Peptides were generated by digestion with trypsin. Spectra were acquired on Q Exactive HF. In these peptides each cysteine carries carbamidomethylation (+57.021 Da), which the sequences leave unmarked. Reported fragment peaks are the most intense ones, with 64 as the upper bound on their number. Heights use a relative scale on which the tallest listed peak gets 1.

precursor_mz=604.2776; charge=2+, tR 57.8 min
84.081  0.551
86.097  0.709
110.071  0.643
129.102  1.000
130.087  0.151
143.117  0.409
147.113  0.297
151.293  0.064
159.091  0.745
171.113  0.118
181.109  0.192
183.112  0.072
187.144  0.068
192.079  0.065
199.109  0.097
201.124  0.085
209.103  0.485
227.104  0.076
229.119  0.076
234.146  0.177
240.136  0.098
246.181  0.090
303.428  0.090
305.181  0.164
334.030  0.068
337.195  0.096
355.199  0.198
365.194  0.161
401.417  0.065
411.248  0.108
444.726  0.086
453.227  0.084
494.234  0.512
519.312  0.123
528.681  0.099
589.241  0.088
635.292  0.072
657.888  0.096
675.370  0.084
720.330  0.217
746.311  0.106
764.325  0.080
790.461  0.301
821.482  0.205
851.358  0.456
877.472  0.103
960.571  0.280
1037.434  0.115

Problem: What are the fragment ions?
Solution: 147.11: y1, 635.29: y5, 764.33: y6, 851.36: y7, 1037.43: y8, 171.11: b2, 129.10: y1-H2O, 130.09: y1-NH3, 746.31: y6-H2O, 143.12: a2, 84.08: imm K-NH3, 86.10: imm L/I, 159.09: imm W

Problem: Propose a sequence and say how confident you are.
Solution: GLWSEEEETK
Chance of being right: 0.99

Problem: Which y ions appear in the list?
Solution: y1, y5, y6, y7 and y8.